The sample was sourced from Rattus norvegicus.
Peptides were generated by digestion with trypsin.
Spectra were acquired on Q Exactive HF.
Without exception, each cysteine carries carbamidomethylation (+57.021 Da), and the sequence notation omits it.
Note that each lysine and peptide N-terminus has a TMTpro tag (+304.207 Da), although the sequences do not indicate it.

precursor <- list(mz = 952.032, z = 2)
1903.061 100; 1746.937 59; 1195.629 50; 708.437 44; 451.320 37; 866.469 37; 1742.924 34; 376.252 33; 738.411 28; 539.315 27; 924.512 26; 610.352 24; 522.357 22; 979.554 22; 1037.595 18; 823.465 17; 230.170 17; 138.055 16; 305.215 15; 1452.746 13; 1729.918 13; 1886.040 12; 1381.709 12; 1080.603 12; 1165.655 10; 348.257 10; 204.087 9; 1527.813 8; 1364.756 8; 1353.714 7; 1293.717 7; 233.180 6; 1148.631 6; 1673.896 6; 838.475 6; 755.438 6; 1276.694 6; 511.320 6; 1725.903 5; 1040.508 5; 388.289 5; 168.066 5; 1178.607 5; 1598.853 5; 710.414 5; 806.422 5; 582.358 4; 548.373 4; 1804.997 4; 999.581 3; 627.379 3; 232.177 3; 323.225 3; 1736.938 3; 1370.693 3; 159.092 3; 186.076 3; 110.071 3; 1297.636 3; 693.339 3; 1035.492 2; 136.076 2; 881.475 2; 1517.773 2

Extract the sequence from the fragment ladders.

The 2+ precursor ion, m/z 952.032, has neutral mass 1902.049 Da.

Beginning at water plus a proton (19.018), read the y ions from the C-terminus:
y1 451.320: +432.302 = K(+304.21)
y2 522.357: +71.037 = A
y3 708.437: +186.080 = W
y4 823.465: +115.028 = D
y5 924.512: +101.047 = T
y6 1037.595: +113.083 = L/I
y7 1165.655: +128.060 = Q
y8 1293.717: +128.062 = Q
y9 1364.756: +71.039 = A
y10 1527.813: +163.057 = Y
From the final y ion to the whole peptide (MH+): 375.24 = A with the terminal +304.21

b ladder from the N-terminus, baseline proton = 1.007:
b1 376.252: +375.245 = A with the terminal +304.21
b2 539.315: +163.063 = Y
b3 610.352: +71.037 = A
b4 738.411: +128.059 = Q
b5 866.469: +128.058 = Q
b6 979.554: +113.085 = L/I
b7 1080.603: +101.049 = T
b8 1195.629: +115.026 = D
b9 1381.709: +186.080 = W
b10 1452.746: +71.037 = A
The last b ion falls 432.30 short of MH+ minus water, which corresponds to K(+304.21)

The spectrum is assigned to AYAQQLTDWAK, calculated mass 1902.050 Da. The masses do not tell L from I, so that choice is not read from the ladders.

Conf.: high
Explained peaks:
451.32 y_1
522.36 y_2
708.44 y_3
823.47 y_4
924.51 y_5
1037.60 y_6
1165.66 y_7
1293.72 y_8
1364.76 y_9
1527.81 y_10
376.25 b_1
539.32 b_2
610.35 b_3
738.41 b_4
866.47 b_5
979.55 b_6
1080.60 b_7
1195.63 b_8
1381.71 b_9
1452.75 b_10
1148.63 y_7-NH3
1276.69 y_8-NH3
1178.61 b_8-NH3
348.26 a_1
511.32 a_2
582.36 a_3
710.41 a_4
838.48 a_5
1353.71 a_9
1903.06 parent
136.08 Imm-Y
159.09 Imm-W
305.22 tag ion